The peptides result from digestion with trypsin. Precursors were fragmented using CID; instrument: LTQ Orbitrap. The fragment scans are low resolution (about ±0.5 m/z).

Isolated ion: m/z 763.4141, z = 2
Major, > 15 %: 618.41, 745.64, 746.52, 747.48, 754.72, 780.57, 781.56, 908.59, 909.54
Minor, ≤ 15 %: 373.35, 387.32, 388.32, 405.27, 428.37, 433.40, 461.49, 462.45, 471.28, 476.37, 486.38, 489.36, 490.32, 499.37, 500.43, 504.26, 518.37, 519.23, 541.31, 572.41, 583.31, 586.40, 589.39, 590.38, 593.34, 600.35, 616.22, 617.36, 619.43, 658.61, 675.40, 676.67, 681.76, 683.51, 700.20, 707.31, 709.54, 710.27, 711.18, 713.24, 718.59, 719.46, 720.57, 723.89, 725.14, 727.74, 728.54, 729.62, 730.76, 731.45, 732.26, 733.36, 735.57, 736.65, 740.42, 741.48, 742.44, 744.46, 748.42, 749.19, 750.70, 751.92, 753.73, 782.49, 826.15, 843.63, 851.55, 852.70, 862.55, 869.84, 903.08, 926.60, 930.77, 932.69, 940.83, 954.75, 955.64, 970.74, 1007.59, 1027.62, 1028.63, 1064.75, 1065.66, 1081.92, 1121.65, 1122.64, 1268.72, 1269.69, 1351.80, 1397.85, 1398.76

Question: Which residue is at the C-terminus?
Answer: The residue is arginine (R).

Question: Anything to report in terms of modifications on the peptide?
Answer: No.

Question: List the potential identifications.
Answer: {"KEFGGVGAPPSPGVAR": "90%"}

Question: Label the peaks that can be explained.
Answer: 387.32 [b3-H2O], 405.27 [b3], 499.37 [y5], 500.43 [y5 M+1], 504.26 [y11²⁺], 586.40 [y6], 590.38 [a6], 600.35 [b6-H2O], 618.41 [b6], 619.43 [b6 M+1], 675.40 [b7], 683.51 [y7], 728.54 [b8-H2O], 729.62 [b8-H2O M+1], 746.52 [b8], 747.48 [b8 M+1], 754.72 [precursor-H2O²⁺], 780.57 [y8], 781.56 [y8 M+1], 843.63 [b9], 851.55 [y9], 852.70 [y9 M+1], 908.59 [y10], 909.54 [y10 M+1], 1007.59 [y11], 1027.62 [b11], 1028.63 [b11 M+1], 1064.75 [y12], 1065.66 [y12 M+1], 1121.65 [y13], 1122.64 [y13 M+1], 1268.72 [y14], 1269.69 [y14 M+1], 1351.80 [b15], 1397.85 [y15], 1398.76 [y15 M+1]

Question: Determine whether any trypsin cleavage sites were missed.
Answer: Missed cleavage count: 1; located after K1.

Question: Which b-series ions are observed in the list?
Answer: b3, b6, b7, b8, b9, b11 and b15.

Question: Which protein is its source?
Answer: Synaptojanin-1 (Synj1, Q8CHC4), residues 1137 to 1152.